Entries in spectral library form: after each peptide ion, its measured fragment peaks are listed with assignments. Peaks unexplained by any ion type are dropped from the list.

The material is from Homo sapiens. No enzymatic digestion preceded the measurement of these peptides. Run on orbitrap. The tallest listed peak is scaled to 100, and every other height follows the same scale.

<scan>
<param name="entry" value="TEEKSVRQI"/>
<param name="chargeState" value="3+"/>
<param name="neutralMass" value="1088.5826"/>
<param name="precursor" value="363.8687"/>
<moz>84.082 86.097 101.072 102.056 132.103 203.103 213.088 231.098 240.135 241.082 242.151 243.135 258.145 259.093 343.210 357.221 399.239 406.719 415.723 416.262 498.309 515.331 584.351 585.338 602.363 713.430 730.460 841.495 859.502 970.537 988.543</moz>
<RelativeIntensity>18.6 32.4 6.7 10.6 6.8 36.0 8.2 18.4 22.1 3.9 4.0 2.2 1.1 2.1 4.3 7.6 7.4 4.4 4.7 28.4 1.2 22.4 4.4 7.2 95.8 1.8 31.5 32.0 12.7 100.0 12.0</RelativeIntensity>
<annotation>"immonium K-NH3" "immonium L/I" "immonium Q" "immonium E" "y1" "a2" "b2-H2O" "b2" "int EK-H2O" "int EE-H2O" "y2-H2O" "y2-NH3" "int EK" "int EE" "int SVR" "y6-NH3 2+" "y3-NH3" "b7-H2O 2+" "b7 2+" "y3" "y4-NH3" "y4" "y5-H2O" "y5-NH3" "y5" "y6-NH3" "y6" "y7-H2O" "y7" "y8-H2O" "y8"</annotation>
</scan>
Confidence: 99%

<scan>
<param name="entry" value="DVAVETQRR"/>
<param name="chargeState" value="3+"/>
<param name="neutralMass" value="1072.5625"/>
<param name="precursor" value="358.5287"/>
<moz>84.045 102.055 112.087 175.119 187.108 215.103 280.668 345.186 386.210 394.722 442.255 543.297 672.343 689.368 842.454 859.474</moz>
<RelativeIntensity>5.6 3.6 3.5 12.8 48.4 6.2 4.5 5.3 1.6 10.6 1.4 3.1 10.3 1.0 1.9 100.0</RelativeIntensity>
<annotation>"immonium E-H2O" "immonium E" "immonium R-NH3" "y1" "a2" "b2" "y4 2+" "y5 2+" "y6-NH3 2+" "y6 2+" "y3-NH3" "y4-NH3" "y5-NH3" "y5" "y7-NH3" "y7"</annotation>
</scan>
Confidence: 99%

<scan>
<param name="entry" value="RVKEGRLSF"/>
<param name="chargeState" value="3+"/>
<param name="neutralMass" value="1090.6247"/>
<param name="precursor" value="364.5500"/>
<moz>84.081 86.097 102.055 112.088 120.081 166.087 192.639 228.182 235.107 239.150 253.119 256.178 355.211 367.246 384.273 411.756 420.266 495.306 513.313 579.327 690.361 708.368 726.440 898.561 908.545 926.557 1091.634</moz>
<RelativeIntensity>23.0 9.9 6.9 3.4 54.8 32.9 1.0 18.3 1.1 1.8 5.7 19.2 4.0 2.1 14.0 1.1 1.5 10.4 13.8 37.5 5.9 24.3 19.1 31.5 42.6 42.9 100.0</RelativeIntensity>
<annotation>"immonium K-NH3" "immonium L/I" "immonium E" "immonium R-NH3" "immonium F" "y1" "b3 2+" "a2" "y2-H2O" "b2-NH3" "y2" "b2" "b6-NH3 2+" "b3-NH3" "b3" "b7-NH3 2+" "b7 2+" "b4-H2O" "b4" "y5" "y6-H2O" "y6" "b6" "a8" "b8-H2O" "b8" "p"</annotation>
</scan>
Confidence: 99%

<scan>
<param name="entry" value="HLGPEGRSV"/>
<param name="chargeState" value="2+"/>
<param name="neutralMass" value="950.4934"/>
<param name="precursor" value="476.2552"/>
<moz>86.097 110.072 205.119 223.156 251.151 290.161 308.173 322.673 417.715 418.242 644.339 683.350 684.331 701.360 814.443 951.503</moz>
<RelativeIntensity>1.3 39.0 1.1 41.7 44.7 4.1 2.1 2.8 2.0 6.3 11.2 2.0 2.7 100.0 34.4 52.9</RelativeIntensity>
<annotation>"immonium L/I" "immonium H" "y2" "a2" "b2" "b3-H2O" "b3" "y6 2+" "b8 2+" "y4" "y6" "y7-H2O" "y7-NH3" "y7" "y8" "p"</annotation>
</scan>
Confidence: 99%

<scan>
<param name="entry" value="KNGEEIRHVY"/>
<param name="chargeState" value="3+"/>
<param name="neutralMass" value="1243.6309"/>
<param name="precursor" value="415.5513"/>
<moz>102.056 110.072 112.087 136.076 144.078 172.072 182.082 226.119 237.135 243.147 281.151 301.115 405.710 407.251 418.205 473.743 506.318 550.262 558.250 574.313 687.394 810.415 816.434 827.433 936.500 945.477 947.460 964.495 1002.504 1035.572 1046.540 1063.560 1116.547 1244.639</moz>
<RelativeIntensity>4.3 58.2 2.0 88.2 2.3 7.2 58.7 6.5 2.3 2.3 18.8 5.5 6.3 8.6 3.6 6.7 3.8 10.1 3.7 14.9 27.3 9.7 9.6 9.9 43.2 4.3 66.0 100.0 30.9 43.8 12.6 34.0 47.5 47.5</RelativeIntensity>
<annotation>"immonium E" "immonium H" "immonium R-NH3" "immonium Y" "int NG-CO" "int NG" "y1" "b2-NH3" "int HV" "b2" "y2" "int NGE" "b7-NH3 2+" "int IRH" "y3" "b8-H2O 2+" "int IRHV" "y9-NH3 2+" "b5" "y4" "y5" "b7-NH3" "y6" "b7" "a8" "y7" "b8-NH3" "b8" "y8" "a9" "b9-NH3" "b9" "y9" "p"</annotation>
</scan>
Confidence: 99%

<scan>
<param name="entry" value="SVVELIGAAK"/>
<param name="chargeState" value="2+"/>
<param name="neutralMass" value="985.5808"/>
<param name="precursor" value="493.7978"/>
<moz>72.081 84.045 84.082 86.097 102.056 129.103 147.113 159.113 187.108 201.124 218.150 229.119 243.133 286.178 289.189 313.190 342.204 346.209 415.219 459.294 572.378 683.409 701.422 800.489</moz>
<RelativeIntensity>32.7 2.4 3.7 25.4 1.6 7.6 3.6 100.0 49.2 16.2 5.3 15.7 1.5 4.4 3.4 1.7 7.3 21.2 1.4 17.4 35.2 4.0 41.6 70.4</RelativeIntensity>
<annotation>"immonium V" "immonium E-H2O" "immonium K-NH3" "immonium L/I" "immonium E" "y1-H2O" "y1" "a2" "b2" "y2-NH3" "y2" "int VE" "int EL" "b3" "y3" "int IGAA" "int VEL" "y4" "b4" "y5" "y6" "y7-H2O" "y7" "y8"</annotation>
</scan>
Confidence: 99%